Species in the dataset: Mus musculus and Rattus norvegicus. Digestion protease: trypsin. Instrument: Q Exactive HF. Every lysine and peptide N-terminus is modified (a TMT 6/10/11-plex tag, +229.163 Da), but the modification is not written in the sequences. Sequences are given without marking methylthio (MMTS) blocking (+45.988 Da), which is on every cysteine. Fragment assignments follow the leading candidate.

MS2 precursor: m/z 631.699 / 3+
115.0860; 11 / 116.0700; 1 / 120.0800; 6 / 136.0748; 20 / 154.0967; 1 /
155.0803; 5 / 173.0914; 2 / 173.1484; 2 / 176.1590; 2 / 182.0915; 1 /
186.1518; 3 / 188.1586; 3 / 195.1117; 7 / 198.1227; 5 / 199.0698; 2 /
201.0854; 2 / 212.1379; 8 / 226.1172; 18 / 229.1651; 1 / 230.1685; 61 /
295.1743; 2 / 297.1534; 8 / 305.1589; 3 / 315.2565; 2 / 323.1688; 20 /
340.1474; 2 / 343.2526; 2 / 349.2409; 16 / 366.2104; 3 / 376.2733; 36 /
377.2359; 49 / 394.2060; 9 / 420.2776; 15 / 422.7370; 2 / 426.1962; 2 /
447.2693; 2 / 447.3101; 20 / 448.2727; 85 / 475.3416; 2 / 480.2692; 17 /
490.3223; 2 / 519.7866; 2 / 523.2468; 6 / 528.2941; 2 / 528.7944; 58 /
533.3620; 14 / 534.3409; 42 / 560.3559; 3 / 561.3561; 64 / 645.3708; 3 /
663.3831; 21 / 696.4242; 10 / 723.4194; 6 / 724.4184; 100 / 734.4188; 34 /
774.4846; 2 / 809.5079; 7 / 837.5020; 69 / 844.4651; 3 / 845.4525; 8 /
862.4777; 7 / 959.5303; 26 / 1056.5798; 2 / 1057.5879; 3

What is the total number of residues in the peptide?
Number of residues: 13.

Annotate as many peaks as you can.
376.27,y1
447.31,y2
534.34,y3
663.38,y4
734.42,y5
862.48,y6
959.53,y7
480.27,y7 2+
1056.58,y8
528.79,y8 2+
377.24,b1
448.27,b2
561.36,b3
724.42,b4
837.50,b5
645.37,y4-H2O
844.47,y6-H2O
845.45,y6-NH3
422.74,y6-H2O 2+
519.79,y8-H2O 2+
349.24,a1
420.28,a2
533.36,a3
696.42,a4
809.51,a5
173.09,int(AE-CO)
195.11,int(PP)
198.12,int(PQ-CO)
201.09,int(AE)
226.12,int(PQ)
297.15,int(PQA)
323.17,int(PPQ)
394.21,int(PPQA)
426.20,int(PQAE)
523.25,int(PPQAE)
120.08,F immonium
136.07,Y immonium
230.17,intact tag
1057.59,y8 M+1

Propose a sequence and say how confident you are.
FAIYLPPQAESAK (prob. 99%)